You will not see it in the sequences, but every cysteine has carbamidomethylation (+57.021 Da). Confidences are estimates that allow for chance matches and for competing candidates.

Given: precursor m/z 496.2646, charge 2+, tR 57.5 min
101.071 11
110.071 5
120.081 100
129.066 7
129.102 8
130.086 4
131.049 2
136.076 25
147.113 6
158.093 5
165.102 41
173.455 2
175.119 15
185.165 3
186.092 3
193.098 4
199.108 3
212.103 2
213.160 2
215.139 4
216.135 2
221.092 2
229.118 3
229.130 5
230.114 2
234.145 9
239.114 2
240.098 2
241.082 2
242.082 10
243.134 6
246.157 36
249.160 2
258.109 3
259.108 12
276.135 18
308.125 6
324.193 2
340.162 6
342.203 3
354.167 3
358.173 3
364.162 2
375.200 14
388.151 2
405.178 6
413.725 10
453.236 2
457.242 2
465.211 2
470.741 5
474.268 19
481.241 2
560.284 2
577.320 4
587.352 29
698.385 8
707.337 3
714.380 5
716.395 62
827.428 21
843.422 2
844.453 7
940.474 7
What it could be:
  FQELVEAR (confidence 0.99)
Precursor error: +1.2 ppm
Share of listed intensity explained: 69%
From protein: Chaperone protein DnaK (dnaK, Q8RH05)
Location: 500-507
Species: Fusobacterium nucleatum
Observed mass: 990.515 Da
What each peak is:
101.071 11 Imm-Q
110.071 5 unknown
120.081 100 Imm-F
129.066 7 unknown
129.102 8 unknown
130.086 4 unknown
131.049 2 unknown
136.076 25 unknown
147.113 6 unknown
158.093 5 y1-NH3
165.102 41 unknown
173.455 2 unknown
175.119 15 y1
185.165 3 LV-CO internal
186.092 3 unknown
193.098 4 unknown
199.108 3 unknown
212.103 2 unknown
213.160 2 LV internal
215.139 4 EL-CO internal
216.135 2 unknown
221.092 2 unknown
229.118 3 VE internal
229.130 5 y2-NH3
230.114 2 QE-CO internal
234.145 9 unknown
239.114 2 unknown
240.098 2 QE-H2O internal
241.082 2 unknown
242.082 10 unknown
243.134 6 EL internal
246.157 36 y2
249.160 2 unknown
258.109 3 QE internal
259.108 12 b2-NH3
276.135 18 b2
308.125 6 unknown
324.193 2 ELV-H2O internal
340.162 6 unknown
342.203 3 ELV internal
354.167 3 unknown
358.173 3 y3-NH3
364.162 2 unknown
375.200 14 y3
388.151 2 b3-NH3
405.178 6 b3
413.725 10 y7-H2O^2
453.236 2 unknown
457.242 2 y4-NH3
465.211 2 unknown
470.741 5 unknown
474.268 19 y4
481.241 2 unknown
560.284 2 unknown
577.320 4 unknown
587.352 29 y5
698.385 8 y6-H2O
707.337 3 unknown
714.380 5 unknown
716.395 62 y6
827.428 21 y7-NH3
843.422 2 unknown
844.453 7 y7
940.474 7 unknown
Further peaks fit a co-eluting peptide: GASGYLPEHTLESK (3+, m/z 496.92): b2 129.066, y1 147.113, y2 234.145, y5 577.320, y6 714.380, y7 843.422, y8 940.474

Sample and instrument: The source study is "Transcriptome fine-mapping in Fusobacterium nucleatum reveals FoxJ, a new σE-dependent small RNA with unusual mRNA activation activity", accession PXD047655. The sample derives from Fusobacterium nucleatum subsp. nucleatum ATCC 23726. Sample conditions: strain: ATCC 23726; material: cells; genome: NZ_CP028109.1. Digestion: trypsin. Note that the data were acquired on Orbitrap Fusion with HCD fragmentation.